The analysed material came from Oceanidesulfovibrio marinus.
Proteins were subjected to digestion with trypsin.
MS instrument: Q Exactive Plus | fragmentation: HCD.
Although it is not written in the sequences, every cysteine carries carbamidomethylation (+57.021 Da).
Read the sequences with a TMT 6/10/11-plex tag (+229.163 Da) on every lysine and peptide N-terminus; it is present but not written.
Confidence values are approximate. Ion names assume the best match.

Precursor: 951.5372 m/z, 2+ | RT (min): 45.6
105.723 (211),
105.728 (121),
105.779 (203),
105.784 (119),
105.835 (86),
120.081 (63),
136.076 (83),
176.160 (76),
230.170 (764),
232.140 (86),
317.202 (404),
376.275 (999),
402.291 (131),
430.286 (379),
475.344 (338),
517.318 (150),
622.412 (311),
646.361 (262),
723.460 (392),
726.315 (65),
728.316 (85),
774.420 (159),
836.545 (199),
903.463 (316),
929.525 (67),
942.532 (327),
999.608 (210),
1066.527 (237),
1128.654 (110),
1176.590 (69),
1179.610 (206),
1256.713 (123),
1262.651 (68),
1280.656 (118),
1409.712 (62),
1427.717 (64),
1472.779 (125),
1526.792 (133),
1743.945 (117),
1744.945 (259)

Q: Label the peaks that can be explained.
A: 376.275: y1 +K; 475.344: y2 +V; 622.412: y3 +F; 723.460: y4 +T; 836.545: y5 +L; 999.608: y6 +Y; 1128.654: y7 +E; 1256.713: y8 +Q; 1472.779: y10 +SE; 317.202: b1 +S; 430.286: b2 +I; 517.318: b3 +S; 646.361: b4 +E; 774.420: b5 +Q; 903.463: b6 +E; 1066.527: b7 +Y; 1179.610: b8 +L; 1280.656: b9 +T; 1427.717: b10 +F; 1526.792: b11 +V; 1262.651: b9-H2O; 1409.712: b10-H2O; 402.291: a2; 942.532: parent-H2O++; 120.081: F immonium; 136.076: Y immonium; 230.170: whole tag

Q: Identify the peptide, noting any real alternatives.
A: SISEQEYLTFVK
Chance of being right: 0.99
Not ruled out: nothing close

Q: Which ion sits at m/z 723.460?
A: The peak at m/z 723.460 comes from y4, that is, the last 4 residues (TFVK), charge 1+.

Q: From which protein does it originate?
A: Efflux RND transporter periplasmic adaptor subunit (DQK91_15645, A0A6P1ZHR5), residues 231 to 242.

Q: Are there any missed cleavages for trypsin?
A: Missed cleavages: none.

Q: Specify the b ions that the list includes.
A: b1, b2, b3, b4, b5, b6, b7, b8, b9, b10 and b11.